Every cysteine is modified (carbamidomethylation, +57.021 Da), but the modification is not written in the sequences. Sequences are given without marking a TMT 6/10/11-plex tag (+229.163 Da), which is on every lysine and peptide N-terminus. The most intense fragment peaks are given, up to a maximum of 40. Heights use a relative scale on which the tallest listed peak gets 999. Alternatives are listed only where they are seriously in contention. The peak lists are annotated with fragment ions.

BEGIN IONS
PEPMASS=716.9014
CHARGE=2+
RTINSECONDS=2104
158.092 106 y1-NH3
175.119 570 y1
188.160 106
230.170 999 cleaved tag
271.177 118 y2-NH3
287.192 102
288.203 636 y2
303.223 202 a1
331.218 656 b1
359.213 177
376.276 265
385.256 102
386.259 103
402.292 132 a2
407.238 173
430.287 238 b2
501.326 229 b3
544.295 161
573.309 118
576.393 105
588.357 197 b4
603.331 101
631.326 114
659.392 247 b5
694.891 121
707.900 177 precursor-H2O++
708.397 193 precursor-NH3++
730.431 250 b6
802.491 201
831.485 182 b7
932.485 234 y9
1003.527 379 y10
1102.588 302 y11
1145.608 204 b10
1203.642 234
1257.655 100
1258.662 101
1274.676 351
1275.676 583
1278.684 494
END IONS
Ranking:
1. TVASAATANEIR, 0.99
Calculated monoisotopic mass: 1431.7884 Da; Mass error: -0.1 ppm; Intensity explained: 62%; Backbone bonds with an ion: 9 of 11; Source protein: RalBP1-associated Eps domain-containing protein 1 (Reps1, O54916); Precursor neutral mass: 1431.788 Da; Residues the ladder does not order: A8-E10

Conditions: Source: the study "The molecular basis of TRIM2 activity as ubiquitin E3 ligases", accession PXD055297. Species in the dataset: Homo sapiens and Mus musculus. Recorded for this sample: method: TMT isobaric labelling, high pH reversed-phase fractionation, nanoLC-MS/MS DDA; fraction: fraction 7. Protease used: trypsin. Ions fragmented via HCD.